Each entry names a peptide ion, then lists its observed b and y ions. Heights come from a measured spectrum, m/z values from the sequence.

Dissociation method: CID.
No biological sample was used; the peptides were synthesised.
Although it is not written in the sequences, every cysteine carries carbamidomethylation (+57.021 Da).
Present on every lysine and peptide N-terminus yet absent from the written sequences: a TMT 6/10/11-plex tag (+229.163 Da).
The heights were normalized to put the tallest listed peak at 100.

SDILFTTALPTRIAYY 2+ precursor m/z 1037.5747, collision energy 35
317.202; 5.0 [b1]
345.145; 1.0 [y2]
432.229; 98.0 [b2]
545.313; 46.0 [b3]
658.397; 63.0 [b4]
685.367; 6.0 [y5]
765.422; 2.0 [y13++]
773.446; 26.0 [b12++]
786.414; 3.0 [y6]
805.466; 45.0 [b5]
829.988; 19.0 [b13++]
865.506; 52.0 [b14++]
879.477; 1.0 [y15++]
883.467; 100.0 [y7]
906.513; 20.0 [b6]
947.038; 49.0 [b15++]
996.551; 31.0 [y8]
1007.561; 14.0 [b7]
1067.588; 32.0 [y9]
1078.598; 46.0 [b8]
1168.636; 41.0 [y10]
1191.682; 76.0 [b9]
1269.684; 62.0 [y11]
1389.783; 2.0 [b11]
1416.752; 66.0 [y12]
1529.836; 43.0 [y13]
1545.884; 1.0 [b12]
1642.920; 56.0 [y14]
1730.005; 2.0 [b14]
1757.947; 9.0 [y15]

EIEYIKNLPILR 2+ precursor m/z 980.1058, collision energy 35
288.203; 1.0 [y2]
359.213; 32.0 [b1]
401.287; 2.0 [y3]
472.297; 28.0 [b2]
498.340; 49.0 [y4]
541.866; 4.0 [y7++]
598.408; 5.0 [y8++]
601.339; 58.0 [b3]
611.424; 19.0 [y5]
617.876; 7.0 [b6++]
674.897; 34.0 [b7++]
679.940; 66.0 [y9++]
725.467; 32.0 [y6]
731.440; 62.0 [b8++]
744.461; 13.0 [y10++]
764.403; 39.0 [b4]
779.966; 20.0 [b9++]
801.003; 100.0 [y11++]
836.508; 56.0 [b10++]
877.487; 32.0 [b5]
893.050; 56.0 [b11++]
1082.725; 47.0 [y7]
1195.809; 33.0 [y8]
1234.745; 28.0 [b6]
1348.788; 46.0 [b7]
1358.872; 64.0 [y9]
1461.872; 70.0 [b8]
1487.915; 46.0 [y10]
1558.925; 2.0 [b9]
1600.999; 38.0 [y11]
1672.009; 12.0 [b10]
1785.093; 45.0 [b11]

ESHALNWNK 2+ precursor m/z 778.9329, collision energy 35
359.213; 26.0 [b1]
376.276; 100.0 [y1]
384.216; 1.0 [b5++]
446.245; 14.0 [b2]
452.266; 2.0 [y5++]
487.785; 3.0 [y6++]
490.319; 29.0 [y2]
556.314; 4.0 [y7++]
583.304; 29.0 [b3]
591.299; 7.0 [b8++]
599.830; 4.0 [y8++]
654.341; 46.0 [b4]
676.398; 50.0 [y3]
767.425; 39.0 [b5]
790.441; 41.0 [y4]
881.468; 31.0 [b6]
903.525; 45.0 [y5]
974.562; 40.0 [y6]
1067.547; 22.0 [b7]
1111.621; 24.0 [y7]
1181.590; 87.0 [b8]
1198.653; 34.0 [y8]

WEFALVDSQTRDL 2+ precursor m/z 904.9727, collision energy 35
416.250; 9.0 [b1]
417.701; 2.0 [y7++]
504.278; 2.0 [y4]
545.292; 20.0 [b2]
632.336; 1.0 [y5]
692.361; 16.0 [b3]
719.368; 100.0 [y6]
763.398; 28.0 [b4]
781.912; 13.0 [b11++]
834.395; 12.0 [y7]
839.425; 31.0 [b12++]
876.482; 77.0 [b5]
933.464; 9.0 [y8]
975.550; 21.0 [b6]
1046.548; 11.0 [y9]
1090.577; 87.0 [b7]
1117.585; 12.0 [y10]
1177.609; 4.0 [b8]
1264.653; 22.0 [y11]
1305.668; 3.0 [b9]
1393.696; 12.0 [y12]
1406.715; 1.0 [b10]

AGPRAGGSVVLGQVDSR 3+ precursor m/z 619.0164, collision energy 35
262.151; 23.0 [y2]
442.251; 1.0 [b8++]
491.785; 3.0 [b9++]
541.319; 8.0 [b10++]
587.315; 1.0 [y12++]
597.861; 8.0 [b11++]
604.305; 2.0 [y5]
626.372; 2.0 [b12++]
661.326; 7.0 [y6]
690.401; 13.0 [b13++]
739.936; 5.0 [b14++]
774.410; 5.0 [y7]
777.921; 2.0 [y16++]
797.449; 100.0 [b15++]
840.965; 2.0 [b16++]
873.479; 2.0 [y8]
982.563; 2.0 [b9]
1081.632; 3.0 [b10]
1194.716; 2.0 [b11]

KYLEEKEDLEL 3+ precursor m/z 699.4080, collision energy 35
375.749; 28.6 [b2++]
432.291; 42.9 [b3++]
496.813; 71.4 [b4++]
561.334; 28.6 [b5++]
739.963; 28.6 [b6++]
804.484; 28.6 [b7++]
861.998; 100.0 [b8++]
863.576; 28.6 [b3]
918.540; 57.1 [b9++]
975.556; 28.6 [y6]
983.061; 42.9 [b10++]
992.618; 14.3 [b4]
1104.599; 28.6 [y7]

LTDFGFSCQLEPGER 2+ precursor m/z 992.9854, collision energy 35
343.254; 13.0 [b1]
361.183; 1.0 [y3]
444.302; 7.0 [b2]
458.236; 78.0 [y4]
559.329; 100.0 [b3]
587.278; 7.0 [y5]
700.362; 6.0 [y6]
706.397; 13.0 [b4]
763.419; 12.0 [b5]
828.421; 4.0 [y7]
910.487; 18.0 [b6]
997.519; 3.0 [b7]
1075.484; 19.0 [y9]
1157.550; 5.0 [b8]
1222.552; 9.0 [y10]
1279.574; 26.0 [y11]
1285.608; 12.0 [b9]
1398.693; 17.0 [b10]
1426.642; 97.0 [y12]
1527.735; 79.0 [b11]
1541.669; 10.0 [y13]
1624.788; 2.0 [b12]
1642.717; 21.0 [y14]
1681.809; 1.0 [b13]
1810.852; 9.0 [b14]

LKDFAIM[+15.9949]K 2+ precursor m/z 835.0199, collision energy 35
343.254; 3.0 [b1]
376.276; 20.0 [y1]
481.807; 3.0 [b4++]
485.267; 2.0 [y6++]
523.311; 11.0 [y2]
573.868; 6.0 [b6++]
636.395; 7.0 [y3]
647.386; 9.0 [b7++]
663.896; 13.0 [y7++]
700.512; 16.0 [b2]
707.432; 8.0 [y4]
815.539; 100.0 [b3]
854.501; 54.0 [y5]
962.608; 6.0 [b4]
969.528; 13.0 [y6]
1033.645; 12.0 [b5]
1146.729; 25.0 [b6]
1293.764; 8.0 [b7]
1326.786; 7.0 [y7]

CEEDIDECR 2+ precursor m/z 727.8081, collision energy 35
335.150; 43.0 [y2]
390.201; 6.0 [b1]
464.192; 64.0 [y3]
519.243; 13.0 [b2]
579.219; 5.0 [y4]
648.286; 17.0 [b3]
692.303; 79.0 [y5]
763.313; 100.0 [b4]
807.330; 9.0 [y6]
876.397; 17.0 [b5]
936.373; 10.0 [y7]
991.424; 100.0 [b6]
1065.415; 7.0 [y8]
1120.467; 41.0 [b7]
1280.497; 7.0 [b8]